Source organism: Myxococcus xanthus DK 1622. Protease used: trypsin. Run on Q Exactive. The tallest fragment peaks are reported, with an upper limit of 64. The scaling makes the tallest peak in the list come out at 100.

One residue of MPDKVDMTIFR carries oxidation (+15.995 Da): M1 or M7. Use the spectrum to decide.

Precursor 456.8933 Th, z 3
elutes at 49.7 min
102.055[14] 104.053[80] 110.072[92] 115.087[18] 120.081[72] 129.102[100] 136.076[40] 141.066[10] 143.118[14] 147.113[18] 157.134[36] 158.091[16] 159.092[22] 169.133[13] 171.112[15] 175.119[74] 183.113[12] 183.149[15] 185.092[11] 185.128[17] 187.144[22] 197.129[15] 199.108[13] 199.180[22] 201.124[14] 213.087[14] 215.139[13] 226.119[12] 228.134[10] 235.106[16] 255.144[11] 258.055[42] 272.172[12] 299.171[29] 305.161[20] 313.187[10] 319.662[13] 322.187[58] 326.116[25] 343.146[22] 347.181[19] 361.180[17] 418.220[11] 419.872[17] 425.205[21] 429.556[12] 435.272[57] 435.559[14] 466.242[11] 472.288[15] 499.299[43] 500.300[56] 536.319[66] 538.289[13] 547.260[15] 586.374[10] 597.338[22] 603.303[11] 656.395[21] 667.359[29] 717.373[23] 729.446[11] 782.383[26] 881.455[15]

M(ox)PDKVDMTIFR, with M1 as the site. A fit to y5 at 667.359, y6 at 782.383 and y7 at 881.455 is obtained with M1 and not with M7.

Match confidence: 99%
Peaks accounted for: y1 at 175.119; y2 at 322.187; y3 at 435.272; y4 at 536.319; y5 at 667.359; y6 at 782.383; y7 at 881.455; y1-NH3 at 158.091; y2-NH3 at 305.161; b6-NH3^2+ at 343.146; prec-CH4SO^3+ at 435.559; M immonium at 104.053; F immonium at 120.081